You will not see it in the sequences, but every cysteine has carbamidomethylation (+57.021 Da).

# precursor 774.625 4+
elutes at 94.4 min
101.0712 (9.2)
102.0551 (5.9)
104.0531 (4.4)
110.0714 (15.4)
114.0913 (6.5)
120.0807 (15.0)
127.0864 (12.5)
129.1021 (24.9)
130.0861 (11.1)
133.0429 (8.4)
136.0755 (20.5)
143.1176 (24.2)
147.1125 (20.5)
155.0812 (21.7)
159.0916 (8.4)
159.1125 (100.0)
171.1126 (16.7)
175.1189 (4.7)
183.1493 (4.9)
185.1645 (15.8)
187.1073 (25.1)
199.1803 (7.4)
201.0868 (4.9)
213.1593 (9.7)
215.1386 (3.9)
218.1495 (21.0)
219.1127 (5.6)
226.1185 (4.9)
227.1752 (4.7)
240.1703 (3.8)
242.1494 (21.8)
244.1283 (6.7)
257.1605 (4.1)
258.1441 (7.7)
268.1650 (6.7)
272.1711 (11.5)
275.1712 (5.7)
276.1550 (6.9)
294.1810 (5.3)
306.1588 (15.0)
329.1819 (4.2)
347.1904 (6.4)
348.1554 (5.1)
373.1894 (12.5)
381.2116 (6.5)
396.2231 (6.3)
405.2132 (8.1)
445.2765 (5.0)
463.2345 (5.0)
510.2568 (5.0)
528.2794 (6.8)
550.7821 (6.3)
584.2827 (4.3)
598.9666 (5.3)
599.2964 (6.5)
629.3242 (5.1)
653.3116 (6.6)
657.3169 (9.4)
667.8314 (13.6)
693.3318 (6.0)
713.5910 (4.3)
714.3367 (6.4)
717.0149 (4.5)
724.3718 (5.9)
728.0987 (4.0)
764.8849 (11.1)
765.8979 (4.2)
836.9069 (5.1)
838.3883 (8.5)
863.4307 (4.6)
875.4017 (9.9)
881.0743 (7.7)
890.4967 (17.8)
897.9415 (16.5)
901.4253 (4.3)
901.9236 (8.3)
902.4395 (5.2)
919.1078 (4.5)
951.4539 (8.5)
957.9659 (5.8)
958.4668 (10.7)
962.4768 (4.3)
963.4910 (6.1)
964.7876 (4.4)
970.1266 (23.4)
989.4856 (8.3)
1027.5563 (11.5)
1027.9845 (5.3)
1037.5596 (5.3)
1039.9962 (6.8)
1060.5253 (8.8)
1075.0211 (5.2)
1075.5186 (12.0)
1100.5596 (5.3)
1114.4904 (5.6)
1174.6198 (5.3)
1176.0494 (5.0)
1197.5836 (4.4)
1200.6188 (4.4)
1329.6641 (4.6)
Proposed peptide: SVGPLQYASHMEPQVCLHASEAQEGLQK as its M+1 isotope
Chance of being right: 0.90
Alternatives: none in contention
Modifications: only the fixed ones
Molecular formula: C132H208N38O44S2
Order taken from the database: S1-V2, P4-L5, Y7-H10, M11-E12, P13-L17, S20-E24, G25-L26
Identified fragments: 147.11 [y1]; 275.17 [y2]; 445.28 [y4]; 989.49 [y9]; 1060.53 [y10]; 1197.58 [y11]; 599.30 [y11²⁺]; 897.94 [y16²⁺]; 598.97 [y16³⁺]; 1027.98 [y18²⁺]; 838.39 [y22³⁺]; 881.07 [y23³⁺]; 713.59 [y25⁴⁺]; 970.13 [y26³⁺]; 187.11 [b2]; 244.13 [b3]; 129.10 [y1-H2O]; 130.09 [y1-NH3]; 257.16 [y2-H2O]; 258.14 [y2-NH3]; 226.12 [b3-H2O]; 159.11 [a2]; 268.17 [internal GPL]; 373.19 [internal VCL]; 396.22 [internal GPLQ]; 405.21 [internal LQY]; 101.07 [imm. Q]; 102.06 [imm. E]; 104.05 [imm. M]; 110.07 [imm. H]; 133.04 [imm. C(cam)]; 136.08 [imm. Y]

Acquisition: The biological source of the sample is Homo sapiens. Recorded for this sample: method: strong cation exchange fractionation; extract: strong cation exchange peptide fraction; fraction: SCX fraction X. The protein sample was treated with trypsin for digestion. Fragmentation method: HCD.